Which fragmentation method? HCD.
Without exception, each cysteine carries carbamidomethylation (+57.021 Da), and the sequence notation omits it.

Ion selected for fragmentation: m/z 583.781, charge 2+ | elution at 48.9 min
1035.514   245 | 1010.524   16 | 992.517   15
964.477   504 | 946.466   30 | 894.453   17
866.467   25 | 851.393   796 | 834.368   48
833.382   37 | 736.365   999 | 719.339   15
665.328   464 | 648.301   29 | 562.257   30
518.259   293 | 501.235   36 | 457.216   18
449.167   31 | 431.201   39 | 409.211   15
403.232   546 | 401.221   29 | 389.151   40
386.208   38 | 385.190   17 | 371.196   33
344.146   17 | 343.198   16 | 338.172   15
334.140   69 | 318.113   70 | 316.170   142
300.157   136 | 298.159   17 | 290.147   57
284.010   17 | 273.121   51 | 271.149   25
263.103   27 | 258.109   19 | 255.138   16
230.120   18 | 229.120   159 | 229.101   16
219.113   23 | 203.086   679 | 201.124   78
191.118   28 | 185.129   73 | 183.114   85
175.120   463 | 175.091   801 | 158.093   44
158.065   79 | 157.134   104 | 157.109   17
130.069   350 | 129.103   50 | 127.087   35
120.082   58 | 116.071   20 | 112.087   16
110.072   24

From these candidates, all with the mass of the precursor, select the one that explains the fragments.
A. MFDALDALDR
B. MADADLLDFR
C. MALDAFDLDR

Pick C, MALDAFDLDR. Looking at matched b and y ions, we get 5 for A, 7 for B and 12 for C.

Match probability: 99%
Explained peaks:
112.087: R-NH3 immonium
120.082: F immonium
157.109: y1-H2O+
157.134: int. AL-CO
158.093: y1-NH3+
175.091: a2+
175.120: y1+
185.129: int. AL
191.118: int. AF-CO
201.124: int. LD-CO
203.086: b2+
219.113: int. AF
229.120: int. LD
263.103: int. FD
273.121: y2-NH3+
290.147: y2+
298.159: b3-H2O+
300.157: int. ALD
316.170: b3+
334.140: int. DAF
344.146: int. DLD
371.196: int. ALDA
386.208: y3-NH3+
403.232: y3+
431.201: b4+
449.167: int. DAFD
501.235: y4-NH3+
518.259: y4+
648.301: y5-NH3+
665.328: y5+
719.339: y6-NH3+
736.365: y6+
833.382: y7-H2O+
834.368: y7-NH3+
851.393: y7+
946.466: y8-H2O+
964.477: y8+
1035.514: y9+